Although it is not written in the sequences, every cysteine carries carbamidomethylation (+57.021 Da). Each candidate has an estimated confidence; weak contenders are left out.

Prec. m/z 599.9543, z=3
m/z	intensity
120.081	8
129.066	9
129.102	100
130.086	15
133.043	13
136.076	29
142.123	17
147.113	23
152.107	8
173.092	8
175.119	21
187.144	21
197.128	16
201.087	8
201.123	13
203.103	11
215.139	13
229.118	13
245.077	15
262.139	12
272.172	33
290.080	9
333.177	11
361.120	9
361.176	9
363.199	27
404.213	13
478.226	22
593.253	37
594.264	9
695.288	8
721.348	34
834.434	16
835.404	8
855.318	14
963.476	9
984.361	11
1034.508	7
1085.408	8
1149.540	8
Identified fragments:
175.12 y_1 +R
363.20 y_3 +TS
478.23 y_4 +D
593.25 y_5 +D
721.35 y_6 +K
361.18 y_6^2
834.43 y_7 +I
963.48 y_8 +E
1034.51 y_9 +A
1149.54 y_10 +D
136.08 immonium Y
Peptide: KLDEYDAEIKDDTSR (confidence 0.99)
Backbone bonds with an ion: 9 of 14
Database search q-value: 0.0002

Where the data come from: The sample analysed here came from Treponema denticola ATCC 35405. Conditions of this sample: strain: ATCC 35405. The protein sample was treated with trypsin for digestion. The instrument used was Q Exactive.